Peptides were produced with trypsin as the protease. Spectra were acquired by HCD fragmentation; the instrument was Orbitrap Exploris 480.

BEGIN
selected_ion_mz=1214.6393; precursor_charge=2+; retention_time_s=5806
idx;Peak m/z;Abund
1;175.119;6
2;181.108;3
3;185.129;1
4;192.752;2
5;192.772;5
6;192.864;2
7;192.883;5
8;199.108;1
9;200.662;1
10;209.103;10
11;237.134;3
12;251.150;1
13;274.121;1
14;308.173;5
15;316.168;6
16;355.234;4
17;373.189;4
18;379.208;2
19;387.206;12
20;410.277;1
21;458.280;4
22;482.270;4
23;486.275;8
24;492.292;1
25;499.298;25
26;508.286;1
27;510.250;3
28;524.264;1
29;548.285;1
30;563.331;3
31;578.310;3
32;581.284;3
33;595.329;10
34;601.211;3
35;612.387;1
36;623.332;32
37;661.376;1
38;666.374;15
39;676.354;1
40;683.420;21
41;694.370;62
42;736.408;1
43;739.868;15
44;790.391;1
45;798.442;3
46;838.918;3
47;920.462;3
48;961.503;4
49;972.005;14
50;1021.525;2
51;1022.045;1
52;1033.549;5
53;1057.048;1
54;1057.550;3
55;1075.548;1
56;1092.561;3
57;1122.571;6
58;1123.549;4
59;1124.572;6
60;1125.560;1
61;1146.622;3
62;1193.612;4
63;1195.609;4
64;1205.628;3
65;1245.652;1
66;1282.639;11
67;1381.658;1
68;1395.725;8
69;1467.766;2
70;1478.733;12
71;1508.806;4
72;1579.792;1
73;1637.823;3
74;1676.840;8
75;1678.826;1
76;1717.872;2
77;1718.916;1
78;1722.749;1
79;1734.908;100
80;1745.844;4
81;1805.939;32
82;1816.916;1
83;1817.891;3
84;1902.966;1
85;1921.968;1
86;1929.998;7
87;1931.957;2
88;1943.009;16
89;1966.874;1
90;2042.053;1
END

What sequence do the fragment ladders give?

The uncharged mass of the precursor at m/z 1214.6393 (2+) is 2427.264 Da.

y ions in order from the C-terminus, measured from water plus a proton (19.018):
y1 175.119: +156.101 = R
y? 499.298: +324.179 = an unassigned stretch
y? 612.387: +113.089 = L/I
y? 683.420: +71.033 = A
y? 798.442: +115.022 = D
y? 961.503: +163.061 = Y
y? 1124.572: +163.069 = Y
y? 1195.609: +71.037 = A
y? 1282.639: +87.030 = S
y? 1395.725: +113.086 = L/I
y? 1508.806: +113.081 = L/I
y? 1734.908: +226.102 = a gap (could be E + P, in either order)
y? 1805.939: +71.031 = A
y? 1943.009: +137.070 = H
What is left from the last y ion to MH+: 485.26 = an unassigned stretch

b ions read from the N-terminal end; the starting point is a proton (1.007):
b2 185.129: +184.122 = a gap (could be A + L/I, in either order)
b3 316.168: +131.039 = M
b4 387.206: +71.038 = A
b5 486.275: +99.069 = V
b6 623.332: +137.057 = H
b7 694.370: +71.038 = A
b9 920.462: +226.092 = a gap (could be E + P, in either order)
b10 1033.549: +113.087 = L/I
b11 1146.622: +113.073 = L/I
b? 1467.766: +321.144 = an unassigned stretch
b? 1745.844: +278.078 = a gap (could be D + Y, or M + M(+15.99), in either order)

Combined: [184.122]MAVHA[226.092]LLSAYYDAL[324.179]R. These steps give only the mass of each gap. L stands for leucine or isoleucine, which have the same mass.

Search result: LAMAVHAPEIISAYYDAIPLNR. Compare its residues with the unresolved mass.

184.122 = LA (calculated 184.121)
226.092 = PE (calculated 226.095)
324.179 = PLN (calculated 324.180)
Peptide mass: 2427.262 Da (calculated).

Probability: 99%
Ions assigned: y1 175.119, y4 499.298, y5 612.387, y6 683.420, y7 798.442, y8 961.503, y9 1124.572, y10 1195.609, y11 1282.639, y12 1395.725, y13 1508.806, y15 1734.908, y16 1805.939, y17 1943.009, y17++ 972.005, y18 2042.053, y18++ 1021.525, y19++ 1057.048, y20++ 1122.571, b2 185.129, b3 316.168, b4 387.206, b5 486.275, b6 623.332, b7 694.370, b9 920.462, b10 1033.549, b11 1146.622, b14 1467.766, b16 1745.844, b18 1929.998, y4-NH3 482.270, y15-NH3 1717.872, b7-H2O 676.354, a5 458.280, a7 666.374, p-H2O++ 1205.628, internal HA-CO 181.108, internal HA 209.103, internal VH 237.134, internal AMA 274.121, internal AVH 308.173, internal AMAV 373.189, internal AVHA 379.208